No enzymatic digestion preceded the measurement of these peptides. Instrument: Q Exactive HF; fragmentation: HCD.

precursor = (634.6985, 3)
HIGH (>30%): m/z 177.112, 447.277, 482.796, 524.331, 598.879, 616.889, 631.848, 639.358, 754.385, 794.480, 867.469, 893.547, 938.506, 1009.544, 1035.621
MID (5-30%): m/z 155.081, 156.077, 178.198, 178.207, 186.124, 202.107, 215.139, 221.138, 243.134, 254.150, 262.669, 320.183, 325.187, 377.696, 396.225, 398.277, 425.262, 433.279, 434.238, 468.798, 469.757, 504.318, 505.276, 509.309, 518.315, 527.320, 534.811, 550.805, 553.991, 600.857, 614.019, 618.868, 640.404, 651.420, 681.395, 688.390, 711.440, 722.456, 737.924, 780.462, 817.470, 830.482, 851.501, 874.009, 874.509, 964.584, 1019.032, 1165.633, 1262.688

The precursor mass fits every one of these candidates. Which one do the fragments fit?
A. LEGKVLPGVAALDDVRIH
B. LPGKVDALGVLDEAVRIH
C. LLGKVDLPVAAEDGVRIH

A.

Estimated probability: 99%
Ion assignments: 754.385 -> y6; 867.469 -> y7; 938.506 -> y8; 524.331 -> y4; 1009.544 -> y9; 893.547 -> b9; 794.480 -> b8; 631.848 -> y12^2; 482.796 -> b10^2; 447.277 -> b9^2; 1035.621 -> b11; 639.358 -> y5; 640.404 -> b6; 434.238 -> y7^2; 243.134 -> b2; 964.584 -> b10; 156.077 -> y1; 215.139 -> a2; 469.757 -> y8^2; 688.390 -> y13^2; 1262.688 -> y12; 186.124 -> int GK; 425.262 -> y3; 527.320 -> b5; 505.276 -> y9^2; 830.482 -> y16^2; 254.150 -> int PGV; 398.277 -> int GKVL; 509.309 -> b5-18; 553.991 -> y16^3; 325.187 -> int PGVA; 518.315 -> b11^2; 377.696 -> y6^2; 396.225 -> int PGVAA; 262.669 -> y4^2; 817.470 -> b16^2; 874.509 -> b17^2+i; 320.183 -> y5^2; 1165.633 -> y11; 737.924 -> y14^2; 874.009 -> b17^2; 155.081 -> int PG